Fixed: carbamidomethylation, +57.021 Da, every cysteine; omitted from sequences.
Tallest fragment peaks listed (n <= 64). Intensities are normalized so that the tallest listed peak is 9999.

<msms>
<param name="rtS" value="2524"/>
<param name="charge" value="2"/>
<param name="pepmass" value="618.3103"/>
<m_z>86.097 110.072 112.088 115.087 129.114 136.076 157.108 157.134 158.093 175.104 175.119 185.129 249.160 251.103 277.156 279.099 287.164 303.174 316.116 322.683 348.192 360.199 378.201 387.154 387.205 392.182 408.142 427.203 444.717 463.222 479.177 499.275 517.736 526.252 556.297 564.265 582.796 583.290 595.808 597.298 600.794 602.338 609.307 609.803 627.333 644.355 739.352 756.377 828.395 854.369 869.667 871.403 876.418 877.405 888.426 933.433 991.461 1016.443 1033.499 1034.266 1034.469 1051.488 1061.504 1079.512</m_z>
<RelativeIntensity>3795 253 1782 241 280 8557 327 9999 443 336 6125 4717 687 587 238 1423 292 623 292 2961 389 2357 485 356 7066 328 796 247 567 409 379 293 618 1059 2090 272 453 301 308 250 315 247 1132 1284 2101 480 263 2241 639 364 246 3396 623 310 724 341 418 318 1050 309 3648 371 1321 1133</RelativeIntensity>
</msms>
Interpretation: ALYDEAGRGQR (confidence 99%)
Mods: none; Calculated monoisotopic mass: 1234.6054 Da; Precursor mass error: +0.5 ppm; Bonds covered: 9 of 10; From protein: Enoyl-CoA hydratase/isomerase domain-containing protein (LtaPh_3633800, A0A640KUU3); Residues: 1015-1025
Peak assignments:
86.097  immonium L/I
112.088  immonium R-NH3
129.114  immonium R
136.076  immonium Y
157.108  y1-H2O+
157.134  a2+
158.093  y1-NH3+
175.119  y1+
185.129  b2+
249.160  LY-CO internal
251.103  YD-CO internal
277.156  LY internal
279.099  YD internal
287.164  y5++
303.174  y2+
316.116  DEA internal
322.683  y6++
348.192  b3+
360.199  y3+
378.201  y7-H2O++
387.205  y7++
392.182  LYD internal
408.142  YDE internal
444.717  y8++
463.222  b4+
479.177  YDEA internal
499.275  y4-NH3+
517.736  y9-NH3++
526.252  y9++
556.297  y5-NH3+
582.796  y10++
609.307  p-H2O++
609.803  p-NH3++
627.333  y6-NH3+
644.355  y6+
756.377  y7-NH3+
871.403  y8-NH3+
876.418  b8+
888.426  y8+
933.433  b9+
1033.499  a10+
1034.469  y9-NH3+
1051.488  y9+
1061.504  b10+

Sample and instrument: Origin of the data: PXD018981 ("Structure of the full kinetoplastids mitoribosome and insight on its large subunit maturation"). Organisms in this study: Leishmania tarentolae and Trypanosoma cruzi cruzi. Enzymatic digestion was performed using trypsin. Instrument used: Q Exactive.